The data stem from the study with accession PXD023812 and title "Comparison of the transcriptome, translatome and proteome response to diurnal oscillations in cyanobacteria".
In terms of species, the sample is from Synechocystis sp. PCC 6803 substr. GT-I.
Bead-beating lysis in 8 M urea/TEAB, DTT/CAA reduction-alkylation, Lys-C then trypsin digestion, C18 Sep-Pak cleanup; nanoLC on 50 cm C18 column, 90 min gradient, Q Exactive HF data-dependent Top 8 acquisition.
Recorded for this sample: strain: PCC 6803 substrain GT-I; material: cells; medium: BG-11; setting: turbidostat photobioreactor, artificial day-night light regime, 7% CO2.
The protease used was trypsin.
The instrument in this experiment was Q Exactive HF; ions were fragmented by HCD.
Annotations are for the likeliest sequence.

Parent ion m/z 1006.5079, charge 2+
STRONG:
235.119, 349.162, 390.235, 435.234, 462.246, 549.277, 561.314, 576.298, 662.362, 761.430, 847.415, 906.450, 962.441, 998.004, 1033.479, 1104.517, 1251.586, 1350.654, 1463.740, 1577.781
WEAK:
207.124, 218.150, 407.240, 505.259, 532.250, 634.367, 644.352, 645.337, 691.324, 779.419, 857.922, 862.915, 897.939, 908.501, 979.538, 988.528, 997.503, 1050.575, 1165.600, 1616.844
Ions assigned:
y2 +AK	218.150
y4 +TA	390.235
y5 +D	505.259
y6 +A	576.298
y7 +D	691.324
y9 +GV	847.415
y10 +D	962.441
y11 +A	1033.479
y12 +A	1104.517
y13 +F	1251.586
y14 +V	1350.654
y15 +I	1463.740
y16 +N	1577.781
y17 2+ +H	857.922
y18 2+ +P	906.450
b4	435.234
b5 +N	549.277
b6 +I	662.362
b7 +V	761.430
b8 +F	908.501
b9 +A	979.538
b10 +A	1050.575
b11 +D	1165.600
b18 2+	897.939
b5-NH3	532.250
b6-H2O	644.352
b6-NH3	645.337
a4	407.240
a6	634.367
prec-H2O 2+	997.503
prec-NH3 2+	998.004
internal-PH-CO	207.124
internal-PH	235.119
internal-PHN	349.162
internal-PHNI	462.246
internal-PHNIV	561.314
Likeliest peptide: LSPHNIVFAADGVDADTAAK, near certain, 99%
Modifications: none | Molecular formula: C88H138N24O30 | Source protein: Plastocyanin (petE, P21697) | Location: 64-83 | Organism: Synechocystis sp. | Order not shown by the fragments: L1-S2, G12-V13, T17-A18, A19-K20